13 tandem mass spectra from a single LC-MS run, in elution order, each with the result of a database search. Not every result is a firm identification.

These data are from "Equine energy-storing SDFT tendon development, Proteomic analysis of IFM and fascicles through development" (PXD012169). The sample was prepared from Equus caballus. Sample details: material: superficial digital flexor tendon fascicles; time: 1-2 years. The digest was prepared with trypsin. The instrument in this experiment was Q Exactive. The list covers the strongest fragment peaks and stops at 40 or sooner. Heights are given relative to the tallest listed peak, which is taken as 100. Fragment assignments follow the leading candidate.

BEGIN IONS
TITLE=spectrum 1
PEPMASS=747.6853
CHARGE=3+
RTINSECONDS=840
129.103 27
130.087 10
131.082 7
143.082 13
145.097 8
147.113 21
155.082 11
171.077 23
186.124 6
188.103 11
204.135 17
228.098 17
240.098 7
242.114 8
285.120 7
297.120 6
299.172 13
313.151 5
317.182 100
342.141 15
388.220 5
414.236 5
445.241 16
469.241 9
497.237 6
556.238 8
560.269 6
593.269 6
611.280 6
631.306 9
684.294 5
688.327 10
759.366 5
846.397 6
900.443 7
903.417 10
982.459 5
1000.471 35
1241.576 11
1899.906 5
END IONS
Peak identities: y1 = 147.113, y2 = 204.135, y3 = 317.182, y4 = 388.220, y5 = 445.241, y6 = 560.269, y7 = 631.306, y8 = 688.327, y9 = 759.366, y10 = 846.397, y11 = 903.417, y21 = 1899.906, b3 = 228.098, b4 = 285.120, b5 = 342.141, b8 = 611.280, y1-H2O = 129.103, y1-NH3 = 130.087, y2-H2O = 186.124, y3-H2O = 299.172, b8-H2O = 593.269, int. GP[+15.9949]-CO = 143.082, int. GP[+15.9949] = 171.077, int. GAP[+15.9949] = 242.114, int. P[+15.9949]GGP[+15.9949]GV = 497.237
Candidates:
#1 GGP[+15.9949]GGP[+15.9949]GVKGDKGEP[+15.9949]GSAGADGAP[+15.9949]GK	70%

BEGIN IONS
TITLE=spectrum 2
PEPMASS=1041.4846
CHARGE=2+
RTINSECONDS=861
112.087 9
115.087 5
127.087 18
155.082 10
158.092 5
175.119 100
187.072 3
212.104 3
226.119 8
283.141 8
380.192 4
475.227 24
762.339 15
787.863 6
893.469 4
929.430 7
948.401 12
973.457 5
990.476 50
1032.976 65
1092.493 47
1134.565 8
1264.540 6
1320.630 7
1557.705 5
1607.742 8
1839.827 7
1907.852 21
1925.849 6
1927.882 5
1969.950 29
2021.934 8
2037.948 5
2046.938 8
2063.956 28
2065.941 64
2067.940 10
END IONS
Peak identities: no ion series assigned
Candidates: unknown

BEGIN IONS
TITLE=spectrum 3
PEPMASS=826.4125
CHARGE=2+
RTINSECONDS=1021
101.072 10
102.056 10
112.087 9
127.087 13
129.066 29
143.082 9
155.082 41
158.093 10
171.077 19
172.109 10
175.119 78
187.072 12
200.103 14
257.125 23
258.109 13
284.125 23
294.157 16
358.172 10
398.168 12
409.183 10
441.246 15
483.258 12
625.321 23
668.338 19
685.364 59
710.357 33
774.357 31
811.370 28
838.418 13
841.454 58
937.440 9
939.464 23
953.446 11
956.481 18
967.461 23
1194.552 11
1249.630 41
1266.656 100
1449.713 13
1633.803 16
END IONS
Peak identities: y1 = 175.119, y7 = 685.364, y9 = 841.454, y10 = 956.481, y13 = 1266.656, b2 = 129.066, b3 = 200.103, b4 = 257.125, b9 = 811.370, b11 = 967.461, b14 = 1194.552, y1-NH3 = 158.093, y4-NH3 = 441.246, y7-NH3 = 668.338, y13-NH3 = 1249.630, y13-NH3++ = 625.321, a2 = 101.072, a3 = 172.109, a11 = 939.464, int. PG-CO = 127.087, int. AA = 143.082, int. PG = 155.082, int. P[+15.9949]G = 171.077, int. GE = 187.072, int. AGE = 258.109, int. GEP = 284.125, int. P[+15.9949]GGP[+15.9949]G = 398.168, imm. E = 102.056, imm. R-NH3 = 112.087
Candidates:
#1 GAAGEPGRDGVP[+15.9949]GGP[+15.9949]GIR	70%

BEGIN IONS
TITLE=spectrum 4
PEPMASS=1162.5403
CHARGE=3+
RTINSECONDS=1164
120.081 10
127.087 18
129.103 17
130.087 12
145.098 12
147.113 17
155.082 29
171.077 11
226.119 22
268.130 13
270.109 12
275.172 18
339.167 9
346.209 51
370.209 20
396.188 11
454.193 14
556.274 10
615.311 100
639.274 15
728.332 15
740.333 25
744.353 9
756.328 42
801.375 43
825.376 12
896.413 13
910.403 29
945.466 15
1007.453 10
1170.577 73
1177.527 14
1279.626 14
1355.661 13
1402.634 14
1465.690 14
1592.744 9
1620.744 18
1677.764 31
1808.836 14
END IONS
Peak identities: y1 = 147.113, y3 = 275.172, y4 = 346.209, y7 = 615.311, y8 = 744.353, y9 = 801.375, y13 = 1170.577, y15 = 1355.661, y20 = 1808.836, b8 = 756.328, b10 = 910.403, b11 = 1007.453, b13 = 1177.527, b16 = 1402.634, b18 = 1620.744, b19 = 1677.764, y1-H2O = 129.103, y1-NH3 = 130.087, y20-NH3++ = 896.413, a8 = 728.332, a18 = 1592.744, int. PG-CO = 127.087, int. PG = 155.082, int. P[+15.9949]G = 171.077, int. GPA = 226.119, int. GPP[+15.9949] = 268.130, int. PGD = 270.109, int. P[+15.9949]GPA = 339.167, int. P[+15.9949]GAK = 370.209, int. P[+15.9949]GPAG = 396.188, int. PP[+15.9949]GAD = 454.193, int. P[+15.9949]GAKGE = 556.274, imm. F = 120.081
Candidates:
#1 GAP[+15.9949]GDRGEPGPP[+15.9949]GPAGFAGPP[+15.9949]GADGQP[+15.9949]GAKGEPGDAGAK	20%
#2 GAPGDRGEP[+15.9949]GPP[+15.9949]GPAGFAGPP[+15.9949]GADGQP[+15.9949]GAKGEPGDAGAK	10%

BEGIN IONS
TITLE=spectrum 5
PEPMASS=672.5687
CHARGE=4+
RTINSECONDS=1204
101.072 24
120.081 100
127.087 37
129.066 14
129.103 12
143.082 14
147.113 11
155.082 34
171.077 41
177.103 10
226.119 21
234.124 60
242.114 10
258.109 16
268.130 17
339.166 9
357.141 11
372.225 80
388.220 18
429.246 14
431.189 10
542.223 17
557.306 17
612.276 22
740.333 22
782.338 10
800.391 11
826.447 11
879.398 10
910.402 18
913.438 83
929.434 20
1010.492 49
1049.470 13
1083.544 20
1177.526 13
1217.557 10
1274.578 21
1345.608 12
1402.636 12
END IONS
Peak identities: y1 = 147.113, y4 = 372.225, y6 = 557.306, y9 = 800.391, y10 = 913.438, y11 = 1010.492, b2 = 129.066, b3 = 226.119, b8 = 740.333, b10 = 910.402, b13 = 1177.526, b14 = 1274.578, b15 = 1345.608, b16 = 1402.636, y1-H2O = 129.103, b20-NH3++ = 879.398, a2 = 101.072, int. PG-CO = 127.087, int. P[+15.9949]G-CO = 143.082, int. PG = 155.082, int. P[+15.9949]G = 171.077, int. P[+15.9949]GA = 242.114, int. P[+15.9949]GP = 268.130, int. P[+15.9949]GPA = 339.166, int. GEP[+15.9949]G = 357.141, int. P[+15.9949]GADGQ = 542.223, int. PGDRGE = 612.276, imm. F = 120.081
Candidates:
#1 GAPGDRGEP[+15.9949]GPP[+15.9949]GPAGFAGPP[+15.9949]GADGQPGAK	35%

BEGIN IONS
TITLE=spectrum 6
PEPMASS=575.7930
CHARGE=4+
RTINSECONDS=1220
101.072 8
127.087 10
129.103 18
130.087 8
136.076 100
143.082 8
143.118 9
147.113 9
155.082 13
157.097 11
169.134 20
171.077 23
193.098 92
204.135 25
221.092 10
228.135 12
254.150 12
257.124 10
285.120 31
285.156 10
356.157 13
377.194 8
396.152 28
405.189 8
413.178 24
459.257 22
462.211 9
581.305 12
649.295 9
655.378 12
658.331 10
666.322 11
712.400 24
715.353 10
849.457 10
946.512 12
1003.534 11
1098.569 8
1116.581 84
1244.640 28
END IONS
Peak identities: y1 = 147.113, y2 = 204.135, y5 = 459.257, y7 = 655.378, y8 = 712.400, y9 = 849.457, y10 = 946.512, y11 = 1003.534, y12 = 1116.581, y14 = 1244.640, b2 = 221.092, y1-H2O = 129.103, y1-NH3 = 130.087, y12-H2O = 1098.569, a2 = 193.098, int. GP-CO = 127.087, int. P[+15.9949]G-CO = 143.082, int. GP = 155.082, int. VG = 157.097, int. P[+15.9949]G = 171.077, int. VGA = 228.135, int. GPV = 254.150, int. P[+15.9949]GN = 285.120, int. GAVG = 285.156, int. P[+15.9949]GNA = 356.157, int. P[+15.9949]GPH = 405.189, int. P[+15.9949]GNAG = 413.178, int. P[+15.9949]GPHG = 462.211, imm. Y = 136.076
Candidates:
#1 GYP[+15.9949]GNAGPVGAVGAP[+15.9949]GPHGPVGPTGK	30%

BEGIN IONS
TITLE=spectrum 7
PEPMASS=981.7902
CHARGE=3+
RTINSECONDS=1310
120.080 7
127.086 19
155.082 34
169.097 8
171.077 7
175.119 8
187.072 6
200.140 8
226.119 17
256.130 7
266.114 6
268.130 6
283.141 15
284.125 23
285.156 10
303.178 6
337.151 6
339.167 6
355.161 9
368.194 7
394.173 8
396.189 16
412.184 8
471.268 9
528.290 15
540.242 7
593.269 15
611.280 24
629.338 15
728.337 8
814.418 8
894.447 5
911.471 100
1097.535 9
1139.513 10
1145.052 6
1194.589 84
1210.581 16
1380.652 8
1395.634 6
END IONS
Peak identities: y1 = 175.119, y3 = 303.178, y5 = 471.268, y6 = 528.290, y7 = 629.338, y9 = 814.418, y10 = 911.471, y12 = 1097.535, y13 = 1194.589, y15 = 1380.652, b2 = 155.082, b3 = 268.130, b5 = 396.189, b7 = 540.242, b8 = 611.280, b16 = 1395.634, y10-NH3 = 894.447, b8-H2O = 593.269, a2 = 127.086, a5 = 368.194, int. PA = 169.097, int. P[+15.9949]G = 171.077, int. GE = 187.072, int. PQ = 226.119, int. TGP = 256.130, int. GEP-H2O = 266.114, int. GPQ = 283.141, int. GEP = 284.125, int. PP[+15.9949]GA = 339.167, int. PAGE = 355.161, int. EPGQ = 412.184, imm. F = 120.080
Candidates:
#1 GPP[+15.9949]GASGAP[+15.9949]GPQGFQGPAGEPGEPGQTGPAGAR	35%

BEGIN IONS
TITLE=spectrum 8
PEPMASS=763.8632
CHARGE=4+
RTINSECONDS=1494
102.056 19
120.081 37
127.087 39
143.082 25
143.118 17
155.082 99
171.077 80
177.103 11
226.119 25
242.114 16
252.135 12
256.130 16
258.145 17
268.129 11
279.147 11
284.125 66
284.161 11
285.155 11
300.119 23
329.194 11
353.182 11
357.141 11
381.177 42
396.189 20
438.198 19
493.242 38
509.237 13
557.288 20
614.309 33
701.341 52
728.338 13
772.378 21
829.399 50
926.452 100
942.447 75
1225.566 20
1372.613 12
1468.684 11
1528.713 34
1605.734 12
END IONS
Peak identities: y3 = 329.194, y5 = 557.288, y5++ = 279.147, y6 = 614.309, y7 = 701.341, y8 = 772.378, y9 = 829.399, y10 = 942.447, y13 = 1225.566, y17 = 1605.734, b3 = 284.161, a2 = 143.118, int. PGA = 226.119, int. GAP[+15.9949] = 242.114, int. GPP = 252.135, int. P[+15.9949]GP = 268.129, int. PGE = 284.125, int. GEP[+15.9949] = 300.119, int. GEP[+15.9949]G = 357.141, int. PPGE = 381.177, int. P[+15.9949]GPQ = 396.189, int. PGEPG = 438.198, int. P[+15.9949]GPPGA = 493.242, imm. E = 102.056, imm. F = 120.081
Candidates:
#1 GLP[+15.9949]GPPGAP[+15.9949]GPQGFQGPPGEPGEP[+15.9949]GASGPMGPR	10%
#2 GLP[+15.9949]GPPGAP[+15.9949]GPQGFQGPPGEP[+15.9949]GEPGASGPMGPR	10%
#3 GLP[+15.9949]GPPGAPGPQGFQGPP[+15.9949]GEPGEP[+15.9949]GASGPMGPR	5%
#4 GLP[+15.9949]GPPGAPGPQGFQGPP[+15.9949]GEP[+15.9949]GEPGASGPMGPR	5%

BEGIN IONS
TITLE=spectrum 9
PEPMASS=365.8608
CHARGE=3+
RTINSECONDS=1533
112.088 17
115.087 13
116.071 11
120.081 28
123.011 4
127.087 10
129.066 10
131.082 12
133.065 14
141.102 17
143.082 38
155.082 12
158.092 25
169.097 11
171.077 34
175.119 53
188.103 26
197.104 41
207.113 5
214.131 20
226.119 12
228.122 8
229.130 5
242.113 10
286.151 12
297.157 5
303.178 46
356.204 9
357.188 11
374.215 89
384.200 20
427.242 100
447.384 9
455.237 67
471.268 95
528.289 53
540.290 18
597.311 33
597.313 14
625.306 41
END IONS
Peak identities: y1 = 175.119, y3 = 303.178, y4 = 374.215, y5 = 471.268, y6 = 528.289, b2 = 214.131, b4 = 384.200, b5 = 455.237, b5++ = 228.122, b7 = 625.306, y1-NH3 = 158.092, y2-NH3 = 229.130, y3-NH3 = 286.151, y4-H2O = 356.204, y4-NH3 = 357.188, b2-NH3 = 197.104, a5 = 427.242, a7 = 597.311, int. GP-CO = 127.087, int. GA = 129.066, int. PA-CO = 141.102, int. P[+15.9949]G-CO = 143.082, int. GP = 155.082, int. PA = 169.097, int. P[+15.9949]G = 171.077, int. GPA = 226.119, int. P[+15.9949]GA = 242.113, int. PAGA = 297.157, imm. R-NH3 = 112.088
Candidates:
#1 GRP[+15.9949]GAP[+15.9949]GPAGAR	75%

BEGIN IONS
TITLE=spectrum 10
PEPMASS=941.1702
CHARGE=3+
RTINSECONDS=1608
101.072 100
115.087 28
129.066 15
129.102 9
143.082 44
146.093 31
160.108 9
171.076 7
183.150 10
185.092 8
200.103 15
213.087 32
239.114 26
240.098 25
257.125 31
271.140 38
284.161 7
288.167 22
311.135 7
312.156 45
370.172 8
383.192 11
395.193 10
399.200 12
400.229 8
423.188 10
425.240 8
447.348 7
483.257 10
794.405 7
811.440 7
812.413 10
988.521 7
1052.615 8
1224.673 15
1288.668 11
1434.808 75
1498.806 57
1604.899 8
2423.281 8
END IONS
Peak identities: y4 = 400.229, y9 = 988.521, y12 = 1288.668, y14 = 1498.806, y24 = 2423.281, b2 = 143.082, b3 = 271.140, b4 = 399.200, y8-CH4SO = 811.440, y10-CH4SO = 1052.615, y12-CH4SO = 1224.673, y14-CH4SO = 1434.808, a2 = 115.087, int. PDV = 312.156, int. PIGD = 383.192, int. PDVL = 425.240, imm. Q = 101.072
Candidates:
#1 AAQQPDVLTTGAGIPIGDKLNIM[+15.9949]TAGPR	25%
#2 AAQQPDVLTTGAGIPIGDKLNIMTAGP[+15.9949]R	15%

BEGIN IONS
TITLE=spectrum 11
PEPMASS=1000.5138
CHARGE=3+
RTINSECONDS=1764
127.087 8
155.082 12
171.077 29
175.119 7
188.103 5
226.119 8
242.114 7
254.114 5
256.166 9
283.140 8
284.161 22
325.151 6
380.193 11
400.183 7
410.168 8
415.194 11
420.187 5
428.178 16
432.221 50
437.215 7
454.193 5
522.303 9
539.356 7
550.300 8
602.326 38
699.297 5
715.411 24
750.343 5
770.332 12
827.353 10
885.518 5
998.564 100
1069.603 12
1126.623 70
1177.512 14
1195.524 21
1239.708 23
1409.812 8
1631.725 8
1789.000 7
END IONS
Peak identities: y1 = 175.119, y4 = 432.221, y6 = 602.326, y7 = 715.411, y9 = 885.518, y10 = 998.564, y11 = 1069.603, y12 = 1126.623, y13 = 1239.708, y15 = 1409.812, b2 = 155.082, b3 = 242.114, b5 = 428.178, b8 = 699.297, b9 = 770.332, b10 = 827.353, b14 = 1195.524, y4-NH3 = 415.194, b5-H2O = 410.168, b14-H2O = 1177.512, a2 = 127.087, a5 = 400.183, int. P[+15.9949]G = 171.077, int. PQ = 226.119, int. GPQ = 283.140, int. P[+15.9949]GI = 284.161, int. GPP[+15.9949]G = 325.151
Candidates:
#1 GPSGEP[+15.9949]GTAGPP[+15.9949]GTP[+15.9949]GPQGLLGAP[+15.9949]GILGLP[+15.9949]GSR	65%

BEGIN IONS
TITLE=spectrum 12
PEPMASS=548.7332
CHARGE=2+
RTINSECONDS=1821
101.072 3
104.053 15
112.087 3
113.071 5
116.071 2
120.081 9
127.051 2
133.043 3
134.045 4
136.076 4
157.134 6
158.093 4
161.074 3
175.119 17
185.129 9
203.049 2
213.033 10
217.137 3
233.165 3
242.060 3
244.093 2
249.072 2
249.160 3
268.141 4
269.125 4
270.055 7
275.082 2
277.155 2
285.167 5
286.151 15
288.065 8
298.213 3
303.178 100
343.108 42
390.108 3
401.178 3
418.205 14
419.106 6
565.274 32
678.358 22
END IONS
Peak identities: y1 = 175.119, y2 = 303.178, y3 = 418.205, y4 = 565.274, y5 = 678.358, b3 = 288.065, b4 = 419.106, y1-NH3 = 158.093, y2-H2O = 285.167, y2-NH3 = 286.151, y3-NH3 = 401.178, b2-H2O = 213.033, b3-H2O = 270.055, a2 = 203.049, int. DQ = 244.093, imm. Q = 101.072, imm. M = 104.053, imm. R-NH3 = 112.087, imm. F = 120.081
Candidates:
#1 C[+39.9949]SGMLFDQR	75%

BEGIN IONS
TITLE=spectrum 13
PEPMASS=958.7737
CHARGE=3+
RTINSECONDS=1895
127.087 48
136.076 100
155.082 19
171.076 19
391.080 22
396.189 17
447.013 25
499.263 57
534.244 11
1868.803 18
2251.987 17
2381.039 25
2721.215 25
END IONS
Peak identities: y5 = 499.263, y20 = 1868.803, y24 = 2251.987, b2 = 155.082, b5 = 396.189, a2 = 127.087, int. P[+15.9949]G = 171.076
Candidates:
#1 GPP[+15.9949]GAVGAP[+15.9949]GVNGAP[+15.9949]GEAGRDGNP[+15.9949]GSDGPP[+15.9949]GR	35%